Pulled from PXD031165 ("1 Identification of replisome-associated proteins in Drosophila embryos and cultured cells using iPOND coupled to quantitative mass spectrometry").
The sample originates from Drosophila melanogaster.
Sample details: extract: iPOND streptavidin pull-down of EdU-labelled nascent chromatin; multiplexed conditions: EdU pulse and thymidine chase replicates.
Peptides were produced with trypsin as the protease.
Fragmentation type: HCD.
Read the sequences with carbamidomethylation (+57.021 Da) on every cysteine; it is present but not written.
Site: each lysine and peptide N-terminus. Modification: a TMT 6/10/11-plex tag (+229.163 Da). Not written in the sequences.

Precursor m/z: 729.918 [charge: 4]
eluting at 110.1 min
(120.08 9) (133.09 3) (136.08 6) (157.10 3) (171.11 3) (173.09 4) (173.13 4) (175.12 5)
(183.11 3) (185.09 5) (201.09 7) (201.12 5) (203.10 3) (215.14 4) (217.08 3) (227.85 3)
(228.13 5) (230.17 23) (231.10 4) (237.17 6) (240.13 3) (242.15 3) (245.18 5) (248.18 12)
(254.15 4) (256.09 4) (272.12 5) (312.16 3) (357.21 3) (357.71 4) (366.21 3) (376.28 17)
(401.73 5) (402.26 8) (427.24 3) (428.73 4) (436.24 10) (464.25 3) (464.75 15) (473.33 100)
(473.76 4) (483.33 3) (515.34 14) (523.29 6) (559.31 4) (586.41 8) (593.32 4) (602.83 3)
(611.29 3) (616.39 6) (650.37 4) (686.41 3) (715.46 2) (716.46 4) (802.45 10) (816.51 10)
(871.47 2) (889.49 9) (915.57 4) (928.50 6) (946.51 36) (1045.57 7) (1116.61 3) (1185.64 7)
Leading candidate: TAITDASGVASLLTTAEAVVTEIPK
Confidence in the match: high
PTMs: only the fixed ones
Chemical formula: C123[13C]8H224N28[15N]2O43
Calculated monoisotopic mass: 2915.6473 Da
Neutral mass: 2915.643 Da
Ion assignments: 157.10 (int. GV), 171.11 (int. VA), 173.09 (int. TA), 173.13 (int. SL-CO), 183.11 (int. SL-H2O), 185.09 (int. TT-H2O), 201.09 (int. AE), 201.12 (int. SL), 203.10 (int. TT), 215.14 (int. IT), 217.08 (int. TD), 228.13 (int. GVA), 230.17 (cleaved tag), 231.10 (int. TE), 237.17 (y2 2+), 272.12 (int. AEA), 376.28 (y1), 402.26 (b2), 473.33 (y2), 515.34 (b3), 586.41 (y3), 616.39 (b4), 715.46 (y4), 802.45 (b6), 816.51 (y5), 871.47 (b7-H2O), 889.49 (b7), 915.57 (y6), 928.50 (b8-H2O), 946.51 (b8), 1045.57 (b9), 1116.61 (b10), 1185.64 (b11-H2O)